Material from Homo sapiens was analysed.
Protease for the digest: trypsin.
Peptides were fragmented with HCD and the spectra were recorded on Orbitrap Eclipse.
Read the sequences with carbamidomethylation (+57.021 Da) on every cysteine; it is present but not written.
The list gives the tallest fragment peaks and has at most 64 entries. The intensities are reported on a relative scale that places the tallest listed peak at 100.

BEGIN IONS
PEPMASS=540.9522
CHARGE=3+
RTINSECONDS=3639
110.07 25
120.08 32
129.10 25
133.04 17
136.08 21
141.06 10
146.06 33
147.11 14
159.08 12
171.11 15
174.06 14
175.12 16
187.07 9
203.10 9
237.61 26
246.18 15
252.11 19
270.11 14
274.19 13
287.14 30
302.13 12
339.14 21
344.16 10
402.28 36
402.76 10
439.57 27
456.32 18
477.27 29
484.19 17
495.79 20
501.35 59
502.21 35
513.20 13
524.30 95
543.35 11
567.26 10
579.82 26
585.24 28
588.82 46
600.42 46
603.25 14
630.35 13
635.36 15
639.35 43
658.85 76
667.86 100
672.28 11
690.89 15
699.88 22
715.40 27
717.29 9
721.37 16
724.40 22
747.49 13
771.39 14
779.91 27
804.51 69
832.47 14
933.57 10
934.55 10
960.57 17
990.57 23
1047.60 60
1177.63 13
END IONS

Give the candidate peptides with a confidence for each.
(ac)-MLGTEGGEGFVVKVR
Posterior probability: 99%

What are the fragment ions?
- 175.12: y1
- 274.19: y2
- 402.28: y3
- 501.35: y4
- 600.42: y5
- 747.49: y6
- 804.51: y7
- 402.76: y7^2
- 990.57: y9
- 495.79: y9^2
- 1047.60: y10
- 524.30: y10^2
- 588.82: y11^2
- 639.35: y12^2
- 667.86: y13^2
- 724.40: y14^2
- 174.06: b1
- 287.14: b2
- 344.16: b3
- 579.82: y11-18^2
- 658.85: y13-18^2
- 715.40: y14-18^2
- 146.06: a1
- 141.06: int. GT-18
- 159.08: int. GT
- 171.11: int. LG
- 187.07: int. EG
- 120.08: F immonium

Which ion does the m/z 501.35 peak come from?
m/z 501.35 is y4: the last 4 residues (VKVR), charge 1+.

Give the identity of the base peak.
Identity of m/z 667.86: y13^2 - the last 13 residues (GTEGGEGFVVKVR), charge 2+.